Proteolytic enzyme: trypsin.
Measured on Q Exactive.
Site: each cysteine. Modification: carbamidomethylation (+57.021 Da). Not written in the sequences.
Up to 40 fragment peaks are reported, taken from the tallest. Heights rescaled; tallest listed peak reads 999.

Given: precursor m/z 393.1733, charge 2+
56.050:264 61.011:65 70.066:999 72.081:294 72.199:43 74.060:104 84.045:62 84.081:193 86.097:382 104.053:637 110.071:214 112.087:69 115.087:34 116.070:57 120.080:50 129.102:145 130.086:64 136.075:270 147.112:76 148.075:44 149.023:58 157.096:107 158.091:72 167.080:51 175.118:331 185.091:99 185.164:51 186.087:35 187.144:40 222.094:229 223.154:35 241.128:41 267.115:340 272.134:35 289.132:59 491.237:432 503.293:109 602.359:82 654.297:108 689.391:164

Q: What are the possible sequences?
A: MYGGAMR
Est. probability: 95%

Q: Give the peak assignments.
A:
mz,ion
104.053,immonium M
112.087,immonium R-NH3
136.075,immonium Y
158.091,y1-NH3
175.118,y1
186.087,internal GGA
267.115,a2
289.132,y2-NH3
491.237,y5
654.297,y6

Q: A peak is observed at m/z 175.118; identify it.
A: The annotation at m/z 175.118 is y1, which stands for the last residue (R), charge 1+.

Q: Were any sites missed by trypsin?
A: There are none.